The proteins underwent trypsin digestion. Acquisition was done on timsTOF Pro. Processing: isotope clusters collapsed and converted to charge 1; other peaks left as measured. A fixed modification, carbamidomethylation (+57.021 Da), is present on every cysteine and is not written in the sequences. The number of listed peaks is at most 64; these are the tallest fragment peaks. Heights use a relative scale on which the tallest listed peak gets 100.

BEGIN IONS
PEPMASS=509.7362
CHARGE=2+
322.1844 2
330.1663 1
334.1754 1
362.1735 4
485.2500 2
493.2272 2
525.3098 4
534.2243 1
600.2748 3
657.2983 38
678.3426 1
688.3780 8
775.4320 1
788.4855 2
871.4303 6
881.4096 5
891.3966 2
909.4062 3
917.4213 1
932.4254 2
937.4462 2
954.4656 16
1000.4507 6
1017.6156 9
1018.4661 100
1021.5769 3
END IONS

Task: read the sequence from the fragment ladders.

The precursor sits at m/z 509.7362 with charge 2+, so the neutral mass is 1017.458 Da.

Here is the y series, read from the C-terminus and starting from water plus a proton (19.018):
y2 322.1844: +303.1666 = maybe F + R; order not shown
y3 485.2500: +163.0656 = Y
y4 600.2748: +115.0248 = D
y5 657.2983: +57.0235 = G
y(n) 871.4303: +214.1320 = maybe L/I + T; order not shown
MH+ exceeds the last y ion by 147.03, corresponding to M(+15.99)

From a start of one proton (1.007), the b ions read from the N-terminal end:
b(n) 362.1735: +361.1662 = residues not identified by this step
b(n) 534.2243: +172.0508 = maybe D + G; order not shown
Step from the final b ion to the whole peptide (MH+ - H2O): 466.23 = residues not identified by this step

Partial sequence: M[Oxidation][gap 214.1320]GDY[gap 303.1666].

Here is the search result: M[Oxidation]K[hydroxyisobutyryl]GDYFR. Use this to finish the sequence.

214.1320 Da is K[hydroxyisobutyryl], whose residues add up to 214.132.
303.1666 Da is FR, whose residues add up to 303.170.
The whole peptide comes to 1017.459 Da, against 1017.458 measured.

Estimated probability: 90%
Matched peaks:
322.1844	y2
334.1754	a2
362.1735	b2
485.2500	y3
534.2243	b4
600.2748	y4
657.2983	y5
871.4303	y6
1018.4661	precursor